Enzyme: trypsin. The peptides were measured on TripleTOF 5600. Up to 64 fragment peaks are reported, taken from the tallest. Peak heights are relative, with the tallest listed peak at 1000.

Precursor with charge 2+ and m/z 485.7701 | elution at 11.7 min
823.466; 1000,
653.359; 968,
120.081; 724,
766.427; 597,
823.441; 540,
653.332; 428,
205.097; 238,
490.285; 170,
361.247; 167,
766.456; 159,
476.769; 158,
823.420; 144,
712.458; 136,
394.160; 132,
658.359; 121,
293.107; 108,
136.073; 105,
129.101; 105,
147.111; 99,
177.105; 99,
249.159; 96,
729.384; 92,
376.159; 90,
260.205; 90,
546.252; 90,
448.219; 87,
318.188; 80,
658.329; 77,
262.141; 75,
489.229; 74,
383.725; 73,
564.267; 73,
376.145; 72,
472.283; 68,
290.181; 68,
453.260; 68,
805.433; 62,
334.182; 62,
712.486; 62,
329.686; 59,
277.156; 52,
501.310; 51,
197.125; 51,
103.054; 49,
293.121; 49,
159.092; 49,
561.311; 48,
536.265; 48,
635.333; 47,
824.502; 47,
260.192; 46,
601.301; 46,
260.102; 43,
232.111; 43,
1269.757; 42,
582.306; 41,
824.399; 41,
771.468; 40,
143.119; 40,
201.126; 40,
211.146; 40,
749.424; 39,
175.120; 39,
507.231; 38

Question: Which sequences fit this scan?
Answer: FGIYETIK
Reliability: 99%

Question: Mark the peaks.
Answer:
| m/z | ion |
|---|---|
| 147.111 | y1+ |
| 361.247 | y3+ |
| 490.285 | y4+ |
| 653.359 | y5+ |
| 766.427 | y6+ |
| 383.725 | y6++ |
| 823.466 | y7+ |
| 205.097 | b2+ |
| 472.283 | y4-H2O+ |
| 635.333 | y5-H2O+ |
| 805.433 | y7-H2O+ |
| 177.105 | a2+ |
| 290.181 | a3+ |
| 476.769 | parent-H2O++ |
| 249.159 | internal IY-CO |
| 277.156 | internal IY |
| 394.160 | internal YET |
| 120.081 | imm F |
| 136.073 | imm Y |

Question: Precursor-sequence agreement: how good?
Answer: That is an error of +8.8 ppm, since the calculated m/z is 485.7658.

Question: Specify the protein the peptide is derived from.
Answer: Mitochondrial dicarboxylate carrier (A0A0K0E2A0), residues 82 to 89.